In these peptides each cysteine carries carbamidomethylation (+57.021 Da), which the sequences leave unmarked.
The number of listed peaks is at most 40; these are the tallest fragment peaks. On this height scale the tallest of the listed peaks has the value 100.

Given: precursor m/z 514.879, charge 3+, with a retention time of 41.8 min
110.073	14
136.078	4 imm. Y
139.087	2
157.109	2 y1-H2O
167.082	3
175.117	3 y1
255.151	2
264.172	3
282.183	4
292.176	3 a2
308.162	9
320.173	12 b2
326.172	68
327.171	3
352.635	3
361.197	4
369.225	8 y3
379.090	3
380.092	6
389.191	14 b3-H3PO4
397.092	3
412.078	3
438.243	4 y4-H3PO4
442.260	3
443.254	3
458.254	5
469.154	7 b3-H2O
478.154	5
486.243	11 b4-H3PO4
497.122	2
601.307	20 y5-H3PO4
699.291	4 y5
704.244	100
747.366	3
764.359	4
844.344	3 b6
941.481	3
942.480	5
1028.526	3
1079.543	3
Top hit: RYS(+79.97)PPYYS(+79.97)PPR
Match confidence: 99%
Modified residues: phosphorylation on S3 and phosphorylation on S8; Molecular formula: C65H93N17O23P2; Calculated mass: 1541.6105 Da; Backbone bonds with an ion: 4 of 10; Residues the ladder does not order: R1-Y2, S3-Y6, Y7-S8

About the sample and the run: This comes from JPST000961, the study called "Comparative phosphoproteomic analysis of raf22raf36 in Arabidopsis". The material is from Arabidopsis thaliana. Peptides were generated by digestion with trypsin. Instrument for these spectra: TripleTOF 5600.